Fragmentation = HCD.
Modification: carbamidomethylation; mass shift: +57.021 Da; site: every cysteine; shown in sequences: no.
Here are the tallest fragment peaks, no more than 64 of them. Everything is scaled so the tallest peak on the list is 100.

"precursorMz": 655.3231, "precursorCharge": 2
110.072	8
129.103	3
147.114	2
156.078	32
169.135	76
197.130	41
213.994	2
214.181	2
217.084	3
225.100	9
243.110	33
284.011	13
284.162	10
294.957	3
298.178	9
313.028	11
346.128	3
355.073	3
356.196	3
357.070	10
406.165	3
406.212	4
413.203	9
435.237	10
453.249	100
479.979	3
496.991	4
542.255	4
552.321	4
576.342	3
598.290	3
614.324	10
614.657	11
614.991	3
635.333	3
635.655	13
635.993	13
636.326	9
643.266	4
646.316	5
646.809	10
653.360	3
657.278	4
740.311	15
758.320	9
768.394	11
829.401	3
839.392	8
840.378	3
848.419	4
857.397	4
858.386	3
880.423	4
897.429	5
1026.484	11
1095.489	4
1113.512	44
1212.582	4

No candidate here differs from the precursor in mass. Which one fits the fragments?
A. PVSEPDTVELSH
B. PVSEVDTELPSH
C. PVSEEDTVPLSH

Option C: PVSEEDTVPLSH. The counts of b and y ions that match are 10 for A, 11 for B and 18 for C.

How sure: very high
Assigned peaks: 156.08 y1, 243.11 y2, 356.20 y3, 453.25 y4, 552.32 y5, 653.36 y6, 768.39 y7, 897.43 y8, 1026.48 y9, 1113.51 y10, 1212.58 y11, 197.13 b2, 284.16 b3, 413.20 b4, 542.26 b5, 657.28 b6, 758.32 b7, 857.40 b8, 225.10 y2-18, 435.24 y4-18, 1095.49 y10-18, 740.31 b7-18, 839.39 b8-18, 169.14 a2, 829.40 a8, 646.32 p-18(2+), 646.81 p-17(2+), 217.08 internal SE, 298.18 internal TVP, 346.13 internal SEE, 110.07 imm. H